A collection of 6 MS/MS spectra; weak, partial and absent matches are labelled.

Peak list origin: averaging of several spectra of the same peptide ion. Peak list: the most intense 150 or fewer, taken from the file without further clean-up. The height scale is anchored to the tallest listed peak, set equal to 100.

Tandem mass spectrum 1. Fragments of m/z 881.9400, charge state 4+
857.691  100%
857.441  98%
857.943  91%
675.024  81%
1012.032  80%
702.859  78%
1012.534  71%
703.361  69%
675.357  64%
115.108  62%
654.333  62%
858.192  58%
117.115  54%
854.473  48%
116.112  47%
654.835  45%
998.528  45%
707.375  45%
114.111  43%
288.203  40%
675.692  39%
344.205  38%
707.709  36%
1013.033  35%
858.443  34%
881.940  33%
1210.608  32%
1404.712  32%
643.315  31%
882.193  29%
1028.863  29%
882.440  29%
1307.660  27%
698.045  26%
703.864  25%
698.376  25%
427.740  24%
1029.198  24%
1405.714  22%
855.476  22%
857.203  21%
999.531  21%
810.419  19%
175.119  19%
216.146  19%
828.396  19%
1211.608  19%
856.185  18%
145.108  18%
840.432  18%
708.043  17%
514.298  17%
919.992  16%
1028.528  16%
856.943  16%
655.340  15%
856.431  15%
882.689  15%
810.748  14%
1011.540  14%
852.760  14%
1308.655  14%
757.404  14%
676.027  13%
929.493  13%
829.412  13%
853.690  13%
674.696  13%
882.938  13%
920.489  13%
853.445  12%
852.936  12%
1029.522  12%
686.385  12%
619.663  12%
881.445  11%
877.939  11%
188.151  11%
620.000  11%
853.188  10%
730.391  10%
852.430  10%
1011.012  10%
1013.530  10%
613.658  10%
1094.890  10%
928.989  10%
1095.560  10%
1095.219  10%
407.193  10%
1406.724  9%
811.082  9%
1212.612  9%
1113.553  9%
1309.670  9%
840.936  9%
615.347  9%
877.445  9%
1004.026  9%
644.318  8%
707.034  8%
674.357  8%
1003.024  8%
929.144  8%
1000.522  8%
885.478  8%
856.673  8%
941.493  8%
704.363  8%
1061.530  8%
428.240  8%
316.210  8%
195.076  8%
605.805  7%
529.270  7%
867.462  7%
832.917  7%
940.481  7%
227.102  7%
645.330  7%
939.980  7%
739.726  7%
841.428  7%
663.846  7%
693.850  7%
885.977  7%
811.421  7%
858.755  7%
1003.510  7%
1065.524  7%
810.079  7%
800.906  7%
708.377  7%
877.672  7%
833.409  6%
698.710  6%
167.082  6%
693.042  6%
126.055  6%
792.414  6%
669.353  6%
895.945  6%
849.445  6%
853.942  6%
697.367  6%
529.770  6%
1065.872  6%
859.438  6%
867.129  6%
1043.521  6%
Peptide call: (itraq4)-AQPSDNAPEK(itraq4)GNK(itraq4)S(ph)PSPPPDGSPAATPEIR, probability 65%; (itraq4)-AQPSDNAPEK(itraq4)GNK(itraq4)SPS(ph)PPPDGSPAATPEIR, probability 35%
Positional isomers that this scan does not fully resolve.
Peak labels for the leading candidate:
175.119	y1
288.203	y2
514.298	y4
615.347	y5
686.385	y6
854.473	y8
427.740	y8^2
998.528	y10
1113.553	y11
1210.608	y12
605.805	y12^2
1307.660	y13
654.333	y13^2
1404.712	y14
702.859	y14^2
216.146	b1
344.205	b2
643.315	b5
828.396	b7
663.846	b10^2
885.478	b13^2
669.353	y6-17
645.330	y13-18^2
693.850	y14-18^2
829.412	y17-98^2
919.992	b14-98^2
1012.032	b16-98^2
188.151	a1
316.210	a2
857.441	p-98^4
877.445	p-18^4
881.940	p^4
227.102	internal PE
407.193	internal PPPD
145.108	cleaved tag
114.111	reporter
115.108	reporter
116.112	reporter
117.115	reporter
428.240	y8^2 13C
644.318	b5 13C
654.835	y13^2 13C
655.340	y13^2 13C2
703.361	y14^2 13C
703.864	y14^2 13C2
704.363	y14^2 13C3
855.476	y8 13C
857.691	p-98^4 13C
857.943	p-98^4 13C2
858.192	p-98^4 13C3
882.193	p^4 13C
882.440	p^4 13C2
882.689	p^4 13C3
885.977	b13^2 13C
920.489	b14-98^2 13C
999.531	y10 13C
1000.522	y10 13C2
1012.534	b16-98^2 13C
1013.033	b16-98^2 13C2
1013.530	b16-98^2 13C3
1211.608	y12 13C
1212.612	y12 13C2
1308.655	y13 13C
1309.670	y13 13C2
1405.714	y14 13C
1406.724	y14 13C2

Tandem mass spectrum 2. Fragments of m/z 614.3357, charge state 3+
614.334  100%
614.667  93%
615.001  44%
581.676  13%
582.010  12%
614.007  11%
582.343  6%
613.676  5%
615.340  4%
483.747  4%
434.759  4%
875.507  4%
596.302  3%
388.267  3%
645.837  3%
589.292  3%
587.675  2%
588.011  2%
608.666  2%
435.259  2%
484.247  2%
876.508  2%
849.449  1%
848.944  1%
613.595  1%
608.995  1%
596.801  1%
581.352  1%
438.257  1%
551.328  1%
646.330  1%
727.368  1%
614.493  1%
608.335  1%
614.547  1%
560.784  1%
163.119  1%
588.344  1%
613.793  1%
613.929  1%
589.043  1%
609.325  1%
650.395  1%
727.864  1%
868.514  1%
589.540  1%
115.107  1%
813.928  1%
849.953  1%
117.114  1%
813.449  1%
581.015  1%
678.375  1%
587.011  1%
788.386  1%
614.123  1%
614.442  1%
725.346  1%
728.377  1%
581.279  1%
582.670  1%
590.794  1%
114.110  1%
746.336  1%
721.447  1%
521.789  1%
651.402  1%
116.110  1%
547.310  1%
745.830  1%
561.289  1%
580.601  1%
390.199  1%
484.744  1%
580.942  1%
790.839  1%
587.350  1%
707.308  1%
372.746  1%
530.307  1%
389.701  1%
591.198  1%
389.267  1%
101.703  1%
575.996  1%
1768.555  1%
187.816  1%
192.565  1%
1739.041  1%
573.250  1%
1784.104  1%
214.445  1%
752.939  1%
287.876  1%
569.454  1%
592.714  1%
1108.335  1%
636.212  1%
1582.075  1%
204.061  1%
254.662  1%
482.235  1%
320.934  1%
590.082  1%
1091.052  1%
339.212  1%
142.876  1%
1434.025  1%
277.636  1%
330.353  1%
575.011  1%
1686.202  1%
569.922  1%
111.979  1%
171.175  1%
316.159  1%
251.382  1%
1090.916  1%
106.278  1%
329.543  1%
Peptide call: (itraq4)-ASNLLRS(ph)PGAVYPK(itraq4), probability 98%
Peak labels:
388.267	y2
551.328	y3
650.395	y4
875.507	y7
438.257	y7^2
530.307	b4
483.747	b7^2
560.784	b9^2
596.302	b10^2
645.837	b11^2
727.368	b12^2
590.794	y9-18^2
868.514	b7-98
434.759	b7-98^2
547.310	b10-98^2
678.375	b12-98^2
581.676	p-98^3
608.335	p-18^3
608.666	p-17^3
614.334	p^3
114.110	reporter
115.107	reporter
116.110	reporter
117.114	reporter
389.267	y2 13C
435.259	b7-98^2 13C
484.247	b7^2 13C
484.744	b7^2 13C2
561.289	b9^2 13C
582.010	p-98^3 13C
582.343	p-98^3 13C2
582.670	p-98^3 13C3
596.801	b10^2 13C
608.995	p-17^3 13C
609.325	p-17^3 13C2
646.330	b11^2 13C
651.402	y4 13C
727.864	b12^2 13C
728.377	b12^2 13C2
876.508	y7 13C

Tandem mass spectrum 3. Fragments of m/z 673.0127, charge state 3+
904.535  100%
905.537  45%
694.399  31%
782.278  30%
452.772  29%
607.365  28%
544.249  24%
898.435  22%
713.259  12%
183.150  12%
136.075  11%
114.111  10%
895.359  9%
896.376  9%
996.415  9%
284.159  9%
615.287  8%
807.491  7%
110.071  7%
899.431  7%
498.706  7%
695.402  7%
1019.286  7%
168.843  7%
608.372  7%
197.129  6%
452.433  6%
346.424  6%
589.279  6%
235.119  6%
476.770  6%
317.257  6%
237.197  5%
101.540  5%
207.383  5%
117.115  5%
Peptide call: (itraq4)-S(ph)DSQASLTVPLSPHVVR, probability 50%; (itraq4)-SDS(ph)QASLTVPLSPHVVR, probability 40%
Positional isomers that this scan does not fully resolve.
Peak labels for the leading candidate:
607.365	y5
694.399	y6
807.491	y7
904.535	y8
452.772	y8^2
713.259	b5
544.249	b4-98
615.287	b5-98
782.278	b6-18
895.359	b7-18
996.415	b8-18
197.129	internal VP
235.119	internal PH
110.071	imm H
114.111	reporter
117.115	reporter
608.372	y5 13C
695.402	y6 13C
896.376	b7-18 13C
905.537	y8 13C

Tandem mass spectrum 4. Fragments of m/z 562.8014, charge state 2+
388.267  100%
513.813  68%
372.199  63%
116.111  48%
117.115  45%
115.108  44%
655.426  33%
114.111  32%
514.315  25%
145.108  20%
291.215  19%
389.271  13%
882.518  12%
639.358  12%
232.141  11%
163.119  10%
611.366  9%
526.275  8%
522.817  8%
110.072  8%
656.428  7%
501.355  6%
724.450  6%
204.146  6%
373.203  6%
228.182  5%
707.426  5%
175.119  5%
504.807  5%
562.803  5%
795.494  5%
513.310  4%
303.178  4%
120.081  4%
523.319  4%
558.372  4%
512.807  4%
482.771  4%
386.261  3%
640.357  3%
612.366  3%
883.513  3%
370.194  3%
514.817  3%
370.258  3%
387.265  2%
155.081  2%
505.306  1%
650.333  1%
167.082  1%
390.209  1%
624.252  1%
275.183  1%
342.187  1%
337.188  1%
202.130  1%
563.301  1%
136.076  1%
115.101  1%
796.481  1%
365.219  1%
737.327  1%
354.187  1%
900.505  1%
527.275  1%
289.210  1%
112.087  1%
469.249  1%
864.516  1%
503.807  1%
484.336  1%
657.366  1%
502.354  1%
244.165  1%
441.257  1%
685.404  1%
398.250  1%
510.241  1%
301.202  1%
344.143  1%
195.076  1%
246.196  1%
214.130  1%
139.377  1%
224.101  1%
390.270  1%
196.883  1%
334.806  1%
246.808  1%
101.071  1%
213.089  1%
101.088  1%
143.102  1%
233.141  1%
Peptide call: (itraq4)-SAS(ph)PGLPK(itraq4), probability 99%
Peak labels:
291.215	y1
388.267	y2
501.355	y3
558.372	y4
655.426	y5
232.141	b1
303.178	b2
624.252	b5
737.327	b6
370.258	y2-18
724.450	y6-98
795.494	y7-98
398.250	y7-98^2
372.199	b3-98
469.249	b4-98
526.275	b5-98
639.358	b6-98
204.146	a1
275.183	a2
513.813	p-98^2
562.803	p^2
155.081	internal PG
365.219	internal PGLP
145.108	cleaved tag
114.111	reporter
115.101	reporter
115.108	reporter
116.111	reporter
117.115	reporter
233.141	b1 13C
373.203	b3-98 13C
389.271	y2 13C
390.270	y2 13C2
502.354	y3 13C
514.315	p-98^2 13C
514.817	p-98^2 13C2
527.275	b5-98 13C
563.301	p^2 13C
640.357	b6-98 13C
656.428	y5 13C

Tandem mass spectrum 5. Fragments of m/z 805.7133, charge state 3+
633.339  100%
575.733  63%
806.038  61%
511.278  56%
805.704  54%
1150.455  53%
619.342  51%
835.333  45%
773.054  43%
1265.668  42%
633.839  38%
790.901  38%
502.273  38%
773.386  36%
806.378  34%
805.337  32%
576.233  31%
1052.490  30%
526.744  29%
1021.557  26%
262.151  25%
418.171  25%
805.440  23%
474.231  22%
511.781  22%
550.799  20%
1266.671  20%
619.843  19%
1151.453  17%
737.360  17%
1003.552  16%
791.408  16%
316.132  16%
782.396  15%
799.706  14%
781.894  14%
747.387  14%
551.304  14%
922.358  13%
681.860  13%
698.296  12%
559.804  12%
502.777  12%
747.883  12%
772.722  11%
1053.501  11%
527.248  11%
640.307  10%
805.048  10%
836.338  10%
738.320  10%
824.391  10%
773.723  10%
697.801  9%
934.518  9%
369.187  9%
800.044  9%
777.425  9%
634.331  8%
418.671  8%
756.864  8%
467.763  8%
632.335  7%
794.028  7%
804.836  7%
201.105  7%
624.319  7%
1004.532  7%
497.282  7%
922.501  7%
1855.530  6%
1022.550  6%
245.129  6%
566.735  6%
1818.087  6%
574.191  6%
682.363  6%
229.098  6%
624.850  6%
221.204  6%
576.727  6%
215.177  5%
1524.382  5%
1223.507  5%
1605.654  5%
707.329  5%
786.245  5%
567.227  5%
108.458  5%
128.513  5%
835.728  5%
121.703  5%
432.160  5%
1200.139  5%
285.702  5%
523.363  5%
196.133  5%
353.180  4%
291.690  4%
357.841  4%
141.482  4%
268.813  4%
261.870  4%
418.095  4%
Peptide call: (itraq4)-SK(itraq4)GSQGTSPFPMSPPS(ph)PDSR, probability 99%
Peak labels:
262.151	y2
474.231	y4
835.333	y7
418.171	y7^2
922.358	y8
1150.455	y10
575.733	y10^2
697.801	y12^2
934.518	b7
467.763	b7^2
1021.557	b8
511.278	b8^2
559.804	b9^2
1265.668	b10
633.339	b10^2
681.860	b11^2
747.387	b12^2
790.901	b13^2
640.307	y6-98
737.360	y7-98
824.391	y8-98
1052.490	y10-98
526.744	y10-98^2
1004.532	b8-17
502.273	b8-18^2
550.799	b9-18^2
781.894	b13-18^2
773.054	p-98^3
799.706	p-18^3
805.704	p^3
201.105	internal PM-28
229.098	internal PM
245.129	internal PF
316.132	internal PMS
574.191	internal PPS(ph)PD
418.671	y7^2 13C
502.777	b8-18^2 13C
511.781	b8^2 13C
527.248	y10-98^2 13C
551.304	b9-18^2 13C
576.233	y10^2 13C
576.727	y10^2 13C2
633.839	b10^2 13C
634.331	b10^2 13C2
682.363	b11^2 13C
698.296	y12^2 13C
747.883	b12^2 13C
773.386	p-98^3 13C
773.723	p-98^3 13C2
782.396	b13-18^2 13C
791.408	b13^2 13C
800.044	p-18^3 13C
806.038	p^3 13C
806.378	p^3 13C2
836.338	y7 13C
1022.550	b8 13C
1053.501	y10-98 13C
1151.453	y10 13C
1266.671	b10 13C

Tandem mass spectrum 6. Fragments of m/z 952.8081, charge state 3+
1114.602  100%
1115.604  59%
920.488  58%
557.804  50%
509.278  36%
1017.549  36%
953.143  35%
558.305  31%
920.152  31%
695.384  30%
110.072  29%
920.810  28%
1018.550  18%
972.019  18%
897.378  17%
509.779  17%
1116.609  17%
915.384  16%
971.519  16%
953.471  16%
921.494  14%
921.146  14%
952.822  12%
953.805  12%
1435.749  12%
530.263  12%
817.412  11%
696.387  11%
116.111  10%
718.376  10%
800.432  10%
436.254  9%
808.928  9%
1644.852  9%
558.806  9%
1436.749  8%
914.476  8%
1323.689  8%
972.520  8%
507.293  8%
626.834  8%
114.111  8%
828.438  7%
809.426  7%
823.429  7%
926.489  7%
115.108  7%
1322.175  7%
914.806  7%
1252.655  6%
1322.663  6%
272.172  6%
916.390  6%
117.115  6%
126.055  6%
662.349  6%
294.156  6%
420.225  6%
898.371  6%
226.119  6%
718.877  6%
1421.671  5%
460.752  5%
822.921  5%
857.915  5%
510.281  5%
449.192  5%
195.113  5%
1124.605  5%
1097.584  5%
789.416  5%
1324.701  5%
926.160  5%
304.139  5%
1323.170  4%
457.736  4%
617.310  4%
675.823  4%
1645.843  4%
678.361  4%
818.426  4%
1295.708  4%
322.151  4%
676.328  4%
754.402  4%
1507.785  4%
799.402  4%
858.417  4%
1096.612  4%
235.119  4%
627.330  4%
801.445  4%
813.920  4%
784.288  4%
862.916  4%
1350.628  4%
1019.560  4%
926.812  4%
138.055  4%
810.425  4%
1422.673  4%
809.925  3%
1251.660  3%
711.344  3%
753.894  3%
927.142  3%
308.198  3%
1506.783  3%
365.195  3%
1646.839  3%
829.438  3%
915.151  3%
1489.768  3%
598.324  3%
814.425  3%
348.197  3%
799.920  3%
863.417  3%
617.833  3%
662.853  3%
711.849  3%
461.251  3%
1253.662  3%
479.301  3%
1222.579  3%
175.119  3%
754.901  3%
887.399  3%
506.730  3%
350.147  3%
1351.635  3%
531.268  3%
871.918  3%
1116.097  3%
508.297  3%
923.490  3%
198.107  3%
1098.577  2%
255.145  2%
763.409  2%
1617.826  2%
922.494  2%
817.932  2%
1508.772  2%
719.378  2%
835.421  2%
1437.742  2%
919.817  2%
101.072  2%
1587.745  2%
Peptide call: (itraq4)-RC(cam)S(ph)SSLPPIQAPSHPPPQPPTQPR, probability 60%; (itraq4)-RC(cam)SS(ph)SLPPIQAPSHPPPQPPTQPR, probability 35%
Positional isomers that this scan does not fully resolve.
Peak labels for the leading candidate:
175.119	y1
272.172	y2
598.324	y5
695.384	y6
348.197	y6^2
920.488	y8
460.752	y8^2
1017.549	y9
509.278	y9^2
1114.602	y10
557.804	y10^2
1251.660	y11
1435.749	y13
718.376	y13^2
1506.783	y14
753.894	y14^2
817.932	y15^2
971.519	y18^2
799.402	y22^3
915.384	b6
506.730	b7^2
1222.579	b9
1350.628	b10
675.823	b10^2
1421.671	b11
711.344	b11^2
871.918	b14^2
255.145	y2-17
678.361	y6-17
1097.584	y10-17
1489.768	y14-17
1617.826	y15-17
808.928	y15-18^2
530.263	b3-98
784.288	b5-18
817.412	b6-98
897.378	b6-18
449.192	b6-18^2
457.736	b7-98^2
1124.605	b9-98
1252.655	b10-98
626.834	b10-98^2
1323.689	b11-98
662.349	b11-98^2
1507.785	b13-98
1587.745	b13-18
754.402	b13-98^2
1644.852	b14-98
822.921	b14-98^2
862.916	b14-18^2
887.399	a6
920.152	p-98^3
952.822	p^3
195.113	internal PP
226.119	internal PQ
235.119	internal HP
304.139	internal PSH-18
308.198	internal LPP
322.151	internal PSH
420.225	internal PPPQ
436.254	internal PPIQ
507.293	internal PPIQA
101.072	imm Q
110.072	imm H
114.111	reporter
115.108	reporter
116.111	reporter
117.115	reporter
461.251	y8^2 13C
508.297	internal PPIQA 13C
509.779	y9^2 13C
510.281	y9^2 13C2
531.268	b3-98 13C
558.305	y10^2 13C
558.806	y10^2 13C2
627.330	b10-98^2 13C
662.853	b11-98^2 13C
676.328	b10^2 13C
696.387	y6 13C
711.849	b11^2 13C
718.877	y13^2 13C
719.378	y13^2 13C2
754.901	b13-98^2 13C
809.426	y15-18^2 13C
809.925	y15-18^2 13C2
810.425	y15-18^2 13C3
818.426	y15^2 13C
823.429	b14-98^2 13C
863.417	b14-18^2 13C
898.371	b6-18 13C
916.390	b6 13C
921.494	y8 13C
922.494	y8 13C2
923.490	y8 13C3
953.143	p^3 13C
953.471	p^3 13C2
953.805	p^3 13C3
972.019	y18^2 13C
972.520	y18^2 13C2
1018.550	y9 13C
1019.560	y9 13C2
1098.577	y10-17 13C
1115.604	y10 13C
1116.609	y10 13C2
1253.662	b10-98 13C
1324.701	b11-98 13C
1351.635	b10 13C
1422.673	b11 13C
1436.749	y13 13C
1437.742	y13 13C2
1508.772	b13-98 13C
1645.843	b14-98 13C
1646.839	b14-98 13C2

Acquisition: Biological source: Mus musculus. How were the ions fragmented? By HCD.